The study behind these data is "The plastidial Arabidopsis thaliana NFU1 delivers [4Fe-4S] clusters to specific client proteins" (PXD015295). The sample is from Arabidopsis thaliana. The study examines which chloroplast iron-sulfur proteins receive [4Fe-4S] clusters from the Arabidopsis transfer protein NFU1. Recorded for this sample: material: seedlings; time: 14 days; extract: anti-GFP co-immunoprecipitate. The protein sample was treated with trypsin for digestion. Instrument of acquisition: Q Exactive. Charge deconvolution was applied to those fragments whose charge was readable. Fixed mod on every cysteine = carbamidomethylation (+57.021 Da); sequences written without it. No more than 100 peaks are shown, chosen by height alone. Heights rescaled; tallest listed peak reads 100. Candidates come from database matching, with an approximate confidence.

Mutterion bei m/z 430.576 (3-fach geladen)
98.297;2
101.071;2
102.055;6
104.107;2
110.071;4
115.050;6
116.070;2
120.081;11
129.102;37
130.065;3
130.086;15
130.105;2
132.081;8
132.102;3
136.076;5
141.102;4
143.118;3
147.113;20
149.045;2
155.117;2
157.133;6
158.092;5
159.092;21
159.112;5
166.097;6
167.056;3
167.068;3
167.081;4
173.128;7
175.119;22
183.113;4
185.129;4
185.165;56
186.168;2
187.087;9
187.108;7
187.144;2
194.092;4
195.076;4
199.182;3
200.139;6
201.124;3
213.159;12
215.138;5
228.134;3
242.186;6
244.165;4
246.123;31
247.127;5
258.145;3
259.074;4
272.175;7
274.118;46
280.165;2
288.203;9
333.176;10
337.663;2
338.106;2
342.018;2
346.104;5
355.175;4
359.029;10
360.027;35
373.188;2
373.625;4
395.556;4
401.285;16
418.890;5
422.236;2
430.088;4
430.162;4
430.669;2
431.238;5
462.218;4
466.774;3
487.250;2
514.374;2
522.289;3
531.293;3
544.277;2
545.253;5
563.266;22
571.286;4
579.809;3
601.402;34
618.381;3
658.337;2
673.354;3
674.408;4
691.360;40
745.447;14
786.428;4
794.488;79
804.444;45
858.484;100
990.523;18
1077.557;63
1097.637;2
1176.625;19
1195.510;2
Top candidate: IVSWIKTEGEK
Reliability: almost certain
Chemical formula: C59H96N14O18
Theoretical neutral mass: 1288.7027 Da
Backbone bonds with an ion: 9 of 10
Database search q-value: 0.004
Precursor neutral mass: 1288.706 Da
Order not fixed by the main ion series: G9-E10
Interpreted peaks: 102.055 imm E, 129.102 y1-H2O, 130.065 y2-NH3^2+, 130.086 y1-NH3, 130.105 y1-H2O isotope, 147.113 y1, 159.092 imm W, 185.165 a2, 186.168 a2 isotope, 213.159 b2, 258.145 y2-H2O, 333.176 y3, 355.175 internal VSW-H2O, 373.188 internal VSW, 462.218 y4, 487.250 y8-NH3^2+, 545.253 y5-H2O, 563.266 y5, 579.809 y10-H2O^2+, 673.354 y6-H2O, 691.360 y6, 786.428 y7-H2O, 804.444 y7, 990.523 y8, 1077.557 y9, 1176.625 y10